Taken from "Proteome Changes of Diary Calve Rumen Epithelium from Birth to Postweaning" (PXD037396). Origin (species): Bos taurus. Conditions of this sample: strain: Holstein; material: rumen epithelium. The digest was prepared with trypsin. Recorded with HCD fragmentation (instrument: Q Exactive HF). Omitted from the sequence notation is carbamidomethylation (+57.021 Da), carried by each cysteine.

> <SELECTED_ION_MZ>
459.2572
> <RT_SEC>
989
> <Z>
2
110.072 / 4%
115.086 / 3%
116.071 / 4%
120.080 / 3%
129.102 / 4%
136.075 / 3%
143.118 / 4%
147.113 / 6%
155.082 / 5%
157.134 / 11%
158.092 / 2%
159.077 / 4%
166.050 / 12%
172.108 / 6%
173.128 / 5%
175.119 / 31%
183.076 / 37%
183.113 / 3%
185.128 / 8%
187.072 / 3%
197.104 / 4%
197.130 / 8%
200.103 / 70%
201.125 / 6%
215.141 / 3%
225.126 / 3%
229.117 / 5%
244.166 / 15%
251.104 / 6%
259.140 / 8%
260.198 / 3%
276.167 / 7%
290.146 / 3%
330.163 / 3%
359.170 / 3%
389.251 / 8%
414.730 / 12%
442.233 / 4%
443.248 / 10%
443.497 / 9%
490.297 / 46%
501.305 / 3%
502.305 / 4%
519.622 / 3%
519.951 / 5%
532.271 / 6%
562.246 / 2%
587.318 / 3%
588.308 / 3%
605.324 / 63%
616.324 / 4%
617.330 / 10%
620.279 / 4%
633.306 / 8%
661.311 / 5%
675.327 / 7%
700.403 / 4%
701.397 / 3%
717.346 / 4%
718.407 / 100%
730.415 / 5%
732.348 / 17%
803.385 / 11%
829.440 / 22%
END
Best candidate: AQIDTLTR - 0.99
Modified residues: none
Elemental formula: C38H68N12O14
Precursor mass error: +2.2 ppm
Share of listed intensity explained: 65%
Backbone bonds with an ion: 6 of 7
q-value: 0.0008
Source protein: Desmoplakin (DSP, E1BKT9)
Protein's organism: Bos taurus
Neutral mass: 916.500 Da
Residues whose order the peaks leave open: A1-Q2
Peak labels: 718.407 (y6), 200.103 (b2), 605.324 (y5), 490.297 (y4), 183.076 (b2-NH3), 175.119 (y1), 829.440 (y7-NH3), 414.730 (y7-H2O++), 443.248 (int IDTL), 259.140 (y2-NH3), 197.130 (int TL-H2O), 389.251 (y3), 276.167 (y2), 172.108 (a2), 229.117 (int ID), 700.403 (y6-H2O), 587.318 (y5-H2O), 215.141 (int TL), 330.163 (int IDT), 158.092 (y1-NH3)